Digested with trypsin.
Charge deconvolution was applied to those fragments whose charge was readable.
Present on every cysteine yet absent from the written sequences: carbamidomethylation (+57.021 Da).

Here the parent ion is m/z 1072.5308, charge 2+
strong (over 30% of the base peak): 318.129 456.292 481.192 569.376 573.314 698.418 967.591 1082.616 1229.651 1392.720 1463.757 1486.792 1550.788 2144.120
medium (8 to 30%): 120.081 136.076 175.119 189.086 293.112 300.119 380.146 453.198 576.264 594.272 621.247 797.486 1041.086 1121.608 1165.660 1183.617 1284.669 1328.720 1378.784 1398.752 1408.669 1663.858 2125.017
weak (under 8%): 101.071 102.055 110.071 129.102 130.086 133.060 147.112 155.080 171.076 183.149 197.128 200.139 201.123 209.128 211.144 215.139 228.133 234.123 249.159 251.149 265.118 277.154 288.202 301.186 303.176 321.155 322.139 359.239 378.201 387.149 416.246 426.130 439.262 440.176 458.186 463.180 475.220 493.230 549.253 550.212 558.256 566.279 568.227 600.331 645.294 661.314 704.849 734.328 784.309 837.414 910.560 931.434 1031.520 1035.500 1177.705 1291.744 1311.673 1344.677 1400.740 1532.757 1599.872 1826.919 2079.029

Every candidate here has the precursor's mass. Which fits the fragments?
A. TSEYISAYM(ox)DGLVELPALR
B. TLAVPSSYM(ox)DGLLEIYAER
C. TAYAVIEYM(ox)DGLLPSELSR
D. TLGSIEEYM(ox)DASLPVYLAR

A, namely TSEYISAYM(ox)DGLVELPALR.

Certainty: 0.99
Ion assignments: 102.055 immonium E; 136.076 immonium Y; 171.076 b2-H2O; 175.119 y1; 183.149 internal LP-CO; 189.086 b2; 201.123 internal IS; 211.144 internal LP; 249.159 internal YI-CO; 265.118 internal EY-CO; 277.154 internal YI; 288.202 y2; 293.112 internal EY; 300.119 b3-H2O; 318.129 b3; 322.139 internal SAY; 359.239 y3; 380.146 internal SEY; 426.130 internal YM(ox)D; 439.262 y4-NH3; 453.198 a4; 456.292 y4; 463.180 b4-H2O; 481.192 b4; 493.230 internal SEYI; 566.279 a5; 569.376 y5; 576.264 b5-H2O; 594.272 b5; 698.418 y6; 734.328 b7-H2O; 797.486 y7; 910.560 y8; 967.591 y9; 1082.616 y10; 1165.660 y11-CH4SO; 1229.651 y11; 1328.720 y12-CH4SO; 1392.720 y12; 1463.757 y13; 1486.792 y14-CH4SO; 1532.757 y14-H2O; 1550.788 y14; 1599.872 y15-CH4SO; 1663.858 y15; 1826.919 y16